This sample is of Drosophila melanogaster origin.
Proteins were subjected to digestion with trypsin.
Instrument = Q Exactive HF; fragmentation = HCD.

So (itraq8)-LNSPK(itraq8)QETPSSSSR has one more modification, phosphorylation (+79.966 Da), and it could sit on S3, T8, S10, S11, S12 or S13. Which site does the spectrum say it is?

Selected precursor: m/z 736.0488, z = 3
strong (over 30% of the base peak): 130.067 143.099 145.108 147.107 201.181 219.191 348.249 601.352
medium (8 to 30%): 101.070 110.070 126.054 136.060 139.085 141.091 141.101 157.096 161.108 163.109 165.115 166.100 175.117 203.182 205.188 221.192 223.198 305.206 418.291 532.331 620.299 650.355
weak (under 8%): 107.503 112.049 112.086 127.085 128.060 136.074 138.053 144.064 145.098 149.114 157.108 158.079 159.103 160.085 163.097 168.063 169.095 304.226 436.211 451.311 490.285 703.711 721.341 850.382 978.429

Modification at S3 explains y7 at 721.341, y8 at 850.382 and y9 at 978.429; modification at T8 does not. The signal assigned to y6 at 620.299, y7 at 721.341 and y9 at 978.429 is compatible with S3 and not with S10. Evidence: y6 at 620.299, y7 at 721.341 and y9 at 978.429. Fits S3. Does not fit S11. Answer: S3 ((itraq8)-LNS(ph)PK(itraq8)QETPSSSSR).

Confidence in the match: 99%
Fragment annotation: 175.117 is y1, 436.211 is y4, 620.299 is y6, 721.341 is y7, 850.382 is y8, 978.429 is y9, 418.291 is b1, 532.331 is b2, 157.108 is y1-H2O, 601.352 is b3-H3PO4, 101.070 is imm Q, 112.086 is imm R-NH3